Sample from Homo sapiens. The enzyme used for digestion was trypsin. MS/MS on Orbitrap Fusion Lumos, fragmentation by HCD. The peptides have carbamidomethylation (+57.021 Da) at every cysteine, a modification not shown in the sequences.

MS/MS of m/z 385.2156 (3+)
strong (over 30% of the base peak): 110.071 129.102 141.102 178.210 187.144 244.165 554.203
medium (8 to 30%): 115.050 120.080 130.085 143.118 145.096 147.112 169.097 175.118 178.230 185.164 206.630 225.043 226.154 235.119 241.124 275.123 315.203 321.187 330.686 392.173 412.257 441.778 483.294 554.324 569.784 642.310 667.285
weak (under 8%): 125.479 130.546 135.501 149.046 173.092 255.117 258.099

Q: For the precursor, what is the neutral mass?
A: 1152.625 Da; that is (m/z − 1.00728) times 3.

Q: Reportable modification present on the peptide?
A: Yes. Present: a diglycine remnant of ubiquitin on K5.

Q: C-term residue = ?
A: Lysine, written K.

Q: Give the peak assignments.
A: y1 +K at 147.112 | y2 +P at 244.165 | y3 +A at 315.203 | y4 +P at 412.257 | y4²⁺ at 206.630 | y5 +A at 483.294 | y6 +A at 554.324 | b2 +AT at 173.092 | y1-H2O at 129.102 | y1-NH3 at 130.085 | y2-H2O at 226.154 | a2 at 145.096

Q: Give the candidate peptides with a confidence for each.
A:
  ATGQK[+114.0429]AAPAPK [0.99]

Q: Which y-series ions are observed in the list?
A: y1, y2, y3, y4, y5 and y6.

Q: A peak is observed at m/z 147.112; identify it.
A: The ion y1 accounts for m/z 147.112: the last residue (K), charge 1+.